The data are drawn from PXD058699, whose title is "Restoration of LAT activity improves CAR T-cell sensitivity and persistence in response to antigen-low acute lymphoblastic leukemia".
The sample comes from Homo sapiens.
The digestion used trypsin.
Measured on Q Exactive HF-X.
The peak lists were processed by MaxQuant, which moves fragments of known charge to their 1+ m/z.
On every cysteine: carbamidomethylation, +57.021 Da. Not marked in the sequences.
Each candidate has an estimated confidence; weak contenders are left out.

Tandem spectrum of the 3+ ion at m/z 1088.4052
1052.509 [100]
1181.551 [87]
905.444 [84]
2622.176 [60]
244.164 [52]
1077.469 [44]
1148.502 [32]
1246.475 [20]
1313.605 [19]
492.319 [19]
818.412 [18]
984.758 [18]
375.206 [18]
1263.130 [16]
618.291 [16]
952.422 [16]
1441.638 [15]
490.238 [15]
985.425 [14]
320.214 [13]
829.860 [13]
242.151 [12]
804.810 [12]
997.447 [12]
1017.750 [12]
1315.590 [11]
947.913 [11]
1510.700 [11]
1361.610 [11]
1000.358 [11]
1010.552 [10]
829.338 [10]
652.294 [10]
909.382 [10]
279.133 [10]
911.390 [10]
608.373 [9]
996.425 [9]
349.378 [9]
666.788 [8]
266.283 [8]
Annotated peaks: 242.151 [int LQ], 244.164 [y2+], 375.206 [y3+], 490.238 [y4+], 618.291 [y5+], 804.810 [y13++], 818.412 [y7+], 905.444 [y8+], 909.382 [b7+], 1000.358 [y16-H2O++], 1052.509 [y9+], 1077.469 [b9-H3PO4+], 1148.502 [b10-H3PO4+], 1181.551 [y10+], 1246.475 [b10+], 1441.638 [y12+]
First choice: LEDS[+79.9663]EVRS[+79.9663]VAS[+79.9663]NQS[+79.9663]EMEFSSLQDMPK [good]
PTMs: phosphorylation on S4, phosphorylation on S8, phosphorylation on S11 and phosphorylation on S14; Monoisotopic mass: 3262.1927 Da; Precursor mass error: +0.3 ppm; Bond coverage: 12 of 25; Protein: Cell cycle and apoptosis regulator protein 2 (CCAR2, Q8N163); Residues: 668-693; Taxon: Homo sapiens; Residues whose order the peaks leave open: L1-R7, S8-A10, S11-Q13, E15-M16, S20-L21, P25-K26